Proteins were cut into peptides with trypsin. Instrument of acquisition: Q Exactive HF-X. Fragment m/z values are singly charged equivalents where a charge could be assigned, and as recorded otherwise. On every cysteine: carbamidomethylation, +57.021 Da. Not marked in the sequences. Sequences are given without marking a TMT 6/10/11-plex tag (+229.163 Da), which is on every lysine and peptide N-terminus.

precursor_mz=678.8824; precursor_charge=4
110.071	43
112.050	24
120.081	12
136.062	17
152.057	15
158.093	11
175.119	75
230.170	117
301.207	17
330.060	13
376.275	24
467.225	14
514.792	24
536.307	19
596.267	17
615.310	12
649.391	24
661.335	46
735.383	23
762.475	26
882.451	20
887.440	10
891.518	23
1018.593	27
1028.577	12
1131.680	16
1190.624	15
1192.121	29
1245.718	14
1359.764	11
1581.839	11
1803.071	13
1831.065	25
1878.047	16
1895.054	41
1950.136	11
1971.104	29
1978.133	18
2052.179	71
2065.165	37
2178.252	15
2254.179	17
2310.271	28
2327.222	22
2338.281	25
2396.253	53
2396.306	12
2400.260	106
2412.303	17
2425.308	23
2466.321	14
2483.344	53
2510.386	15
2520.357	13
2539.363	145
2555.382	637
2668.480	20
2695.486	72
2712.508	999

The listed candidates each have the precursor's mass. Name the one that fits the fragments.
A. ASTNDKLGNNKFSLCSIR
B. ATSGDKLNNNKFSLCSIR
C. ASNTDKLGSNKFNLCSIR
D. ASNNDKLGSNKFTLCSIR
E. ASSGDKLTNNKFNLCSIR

Select B (ATSGDKLNNNKFSLCSIR). b and y ions matched to peaks: 13 for A, 18 for B, 8 for C, 7 for D and 7 for E.

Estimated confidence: high
Fragment matches:
precursor: 2712.508
tag ion: 230.170
y1: 175.119
y13: 2052.179
b5: 661.335
b13: 2065.165
a15: 2310.271
b6: 1018.593
b11: 1831.065
b15: 2338.281
y6: 735.383
b16: 2425.308
y7: 882.451
b12: 1978.133
y17: 2412.303
b1: 301.207
b7: 1131.680
b14: 2178.252
b8: 1245.718
a11: 1803.071
immonium F: 120.081
a12: 1950.136
b9: 1359.764
y1-NH3: 158.093
y11: 1581.839